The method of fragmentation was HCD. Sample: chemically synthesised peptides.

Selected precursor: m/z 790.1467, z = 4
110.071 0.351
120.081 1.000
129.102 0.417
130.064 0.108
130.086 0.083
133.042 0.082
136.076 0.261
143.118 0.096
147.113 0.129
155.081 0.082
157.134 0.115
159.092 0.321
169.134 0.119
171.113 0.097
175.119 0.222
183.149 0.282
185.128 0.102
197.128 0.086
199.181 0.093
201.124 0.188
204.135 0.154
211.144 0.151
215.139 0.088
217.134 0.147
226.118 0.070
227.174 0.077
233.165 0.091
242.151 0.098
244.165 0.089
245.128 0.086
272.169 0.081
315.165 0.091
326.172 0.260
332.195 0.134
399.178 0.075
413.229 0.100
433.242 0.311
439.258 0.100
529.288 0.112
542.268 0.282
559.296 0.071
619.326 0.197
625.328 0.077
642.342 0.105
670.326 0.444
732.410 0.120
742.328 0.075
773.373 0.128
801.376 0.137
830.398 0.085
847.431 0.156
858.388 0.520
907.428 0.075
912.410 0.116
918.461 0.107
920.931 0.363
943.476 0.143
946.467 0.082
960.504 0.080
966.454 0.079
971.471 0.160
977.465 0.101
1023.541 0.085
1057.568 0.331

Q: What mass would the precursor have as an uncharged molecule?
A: Using (m/z − 1.00728) × 4, the mass is 3156.558 Da.

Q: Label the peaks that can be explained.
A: y1 at 147.11 | y2 at 204.14 | y3 at 332.20 | y4 at 433.24 | y5 at 619.33 | y6 at 732.41 | y7 at 847.43 | y8 at 960.50 | y9 at 1057.57 | y9++ at 529.29 | b4 at 413.23 | b5 at 542.27 | b6 at 670.33 | b7 at 801.38 | b8 at 858.39 | b9 at 971.47 | b17++ at 920.93 | b18++ at 977.47 | y1-H2O at 129.10 | y1-NH3 at 130.09 | y3-NH3 at 315.17 | y7-NH3 at 830.40 | y8-NH3 at 943.48 | b17-NH3++ at 912.41 | a7 at 773.37 | int GL-CO at 143.12 | int GL at 171.11 | int PL-CO at 183.15 | int PL at 211.14 | int FP-CO at 217.13 | int LQ at 242.15 | int FP at 245.13 | int PLD at 326.17 | int HFN at 399.18 | int PLDL at 439.26 | imm(H) at 110.07 | imm(F) at 120.08 | imm(W) at 159.09

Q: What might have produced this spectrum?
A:
  RANAEQMGLQGSAQHFNIFPLDLWTQGK [0.99]

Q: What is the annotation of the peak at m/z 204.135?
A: The annotation at m/z 204.135 is y2, which stands for the last 2 residues (GK), charge 1+.

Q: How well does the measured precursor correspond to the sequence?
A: The calculated m/z comes out at 790.1464, for an error of +0.4 ppm.

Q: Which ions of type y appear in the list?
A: y1, y2, y3, y4, y5, y6, y7, y8 and y9.

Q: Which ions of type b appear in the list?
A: b4, b5, b6, b7, b8, b9, b17 and b18.